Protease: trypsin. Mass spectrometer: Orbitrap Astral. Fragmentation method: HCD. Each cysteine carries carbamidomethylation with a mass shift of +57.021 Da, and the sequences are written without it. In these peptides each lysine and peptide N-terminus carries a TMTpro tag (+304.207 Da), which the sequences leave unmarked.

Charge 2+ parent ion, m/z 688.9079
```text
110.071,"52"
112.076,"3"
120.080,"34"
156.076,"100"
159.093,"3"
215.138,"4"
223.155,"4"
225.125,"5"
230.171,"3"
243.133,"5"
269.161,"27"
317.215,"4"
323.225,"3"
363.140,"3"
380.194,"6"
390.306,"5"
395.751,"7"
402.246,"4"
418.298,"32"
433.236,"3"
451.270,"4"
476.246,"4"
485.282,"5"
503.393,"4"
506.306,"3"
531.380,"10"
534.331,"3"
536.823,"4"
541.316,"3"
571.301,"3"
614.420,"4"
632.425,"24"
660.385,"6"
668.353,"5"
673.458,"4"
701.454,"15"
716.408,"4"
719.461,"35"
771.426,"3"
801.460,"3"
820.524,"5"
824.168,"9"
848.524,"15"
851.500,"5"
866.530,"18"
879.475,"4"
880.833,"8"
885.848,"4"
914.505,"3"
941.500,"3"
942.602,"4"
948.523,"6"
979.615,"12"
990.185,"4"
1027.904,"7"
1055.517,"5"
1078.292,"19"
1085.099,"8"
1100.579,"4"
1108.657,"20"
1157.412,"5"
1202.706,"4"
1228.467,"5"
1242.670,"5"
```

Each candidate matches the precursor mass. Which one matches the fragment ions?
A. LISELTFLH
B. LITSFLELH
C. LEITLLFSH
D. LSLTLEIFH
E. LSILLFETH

Answer: B
Matching the b and y ions to the spectrum gives 5 for A, 9 for B, 2 for C, 3 for D and 2 for E.

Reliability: 0.99
Peaks accounted for: y1 (156.076), H immonium (110.071), b4 (719.461), F immonium (120.080), b1 (418.298), y2 (269.161), b3 (632.425), b7 (1108.657), b5 (866.530), b4-H2O (701.454), b5-H2O (848.524), b6 (979.615), b2 (531.380), y3-H2O (380.194), internal LE-H2O (225.125), a1 (390.306), internal LE (243.133), internal IT (215.138), b3-H2O (614.420), y8-H2O (941.500)